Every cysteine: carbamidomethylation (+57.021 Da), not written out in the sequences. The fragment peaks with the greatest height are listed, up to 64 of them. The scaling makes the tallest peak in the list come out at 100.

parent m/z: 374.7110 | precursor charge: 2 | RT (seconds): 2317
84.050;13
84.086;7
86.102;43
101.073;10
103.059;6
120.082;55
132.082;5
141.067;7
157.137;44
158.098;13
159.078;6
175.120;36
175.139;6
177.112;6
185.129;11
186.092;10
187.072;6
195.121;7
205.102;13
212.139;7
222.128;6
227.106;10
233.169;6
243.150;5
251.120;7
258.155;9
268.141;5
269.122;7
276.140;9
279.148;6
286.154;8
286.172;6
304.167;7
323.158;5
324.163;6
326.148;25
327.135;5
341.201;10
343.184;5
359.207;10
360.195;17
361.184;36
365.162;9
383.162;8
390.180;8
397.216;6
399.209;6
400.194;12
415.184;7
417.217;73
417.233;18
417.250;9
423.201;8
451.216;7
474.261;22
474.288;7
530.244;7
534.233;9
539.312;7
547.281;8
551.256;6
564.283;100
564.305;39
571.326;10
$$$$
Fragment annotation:
mz,ion
175.120,y(1) +R
360.195,y(3) +GQ
417.217,y(4) +G
564.283,y(5) +F
185.129,b(2) +AL
286.154,y(2)-NH3
399.209,y(4)-H2O
400.194,y(4)-NH3
120.082,Imm-F
Potential peptides:
1. ALFGGQR 0.95
Modifications: none
Formula: C33H53N11O9
Calculated mass: 747.4028 Da
Precursor error: +6.2 ppm
Share of listed intensity explained: 35%
Bonds covered: 4 of 6
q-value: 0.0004
From protein: Bifunctional DNA-directed RNA polymerase subunit beta-beta' (rpoBC, O25806)
Protein's organism: Helicobacter pylori

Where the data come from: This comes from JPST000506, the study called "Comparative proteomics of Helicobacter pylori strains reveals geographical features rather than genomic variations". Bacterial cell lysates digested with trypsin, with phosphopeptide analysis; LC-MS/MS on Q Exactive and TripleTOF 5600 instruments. Conditions of this sample: organism: Helicobacter pylori. Proteins were cut into peptides with trypsin.